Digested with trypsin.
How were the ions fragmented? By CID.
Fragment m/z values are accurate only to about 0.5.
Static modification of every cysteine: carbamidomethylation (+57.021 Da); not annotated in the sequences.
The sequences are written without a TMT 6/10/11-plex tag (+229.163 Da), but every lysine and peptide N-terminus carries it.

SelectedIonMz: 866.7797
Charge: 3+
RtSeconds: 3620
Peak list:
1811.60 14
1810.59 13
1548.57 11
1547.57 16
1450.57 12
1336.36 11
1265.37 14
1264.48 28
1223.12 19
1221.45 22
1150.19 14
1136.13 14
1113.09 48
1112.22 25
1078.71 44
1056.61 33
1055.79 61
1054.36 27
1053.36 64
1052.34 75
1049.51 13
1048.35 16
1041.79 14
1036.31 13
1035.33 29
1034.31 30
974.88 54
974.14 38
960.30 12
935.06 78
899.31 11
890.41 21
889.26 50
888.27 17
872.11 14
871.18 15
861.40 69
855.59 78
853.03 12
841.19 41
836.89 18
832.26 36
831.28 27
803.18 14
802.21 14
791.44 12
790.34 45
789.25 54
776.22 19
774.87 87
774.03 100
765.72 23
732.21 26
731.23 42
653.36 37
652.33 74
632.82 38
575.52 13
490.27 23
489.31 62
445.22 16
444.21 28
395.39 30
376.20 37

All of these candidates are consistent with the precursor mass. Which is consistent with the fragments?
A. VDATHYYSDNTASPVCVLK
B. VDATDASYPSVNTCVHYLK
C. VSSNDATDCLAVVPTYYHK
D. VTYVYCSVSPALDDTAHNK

VDATDASYPSVNTCVHYLK (B).

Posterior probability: 0.99
Fragment assignments: 774.03: y(11) 2+, 855.59: y(12) 2+ or b(14) 2+, 1052.34: b(8), 652.33: y(3), 1053.36: b(8) iso1, 489.31: y(2), 1055.79: b(17) 2+, 789.25: y(4), 889.26: b(7), 731.23: b(5), 974.14: b(16) 2+, 376.20: y(1), 653.36: y(3) iso1, 395.39: y(4) 2+, 444.21: b(2), 732.21: b(5) iso1, 1112.22: b(18) 2+, 490.27: y(2) iso1, 890.41: b(7) iso1, 776.22: b(13) 2+, 888.27: y(5), 1048.35: y(6), 802.21: b(6), 1049.51: y(6) iso1, 575.52: b(9) 2+ or y(7) 2+, 899.31: y(13) 2+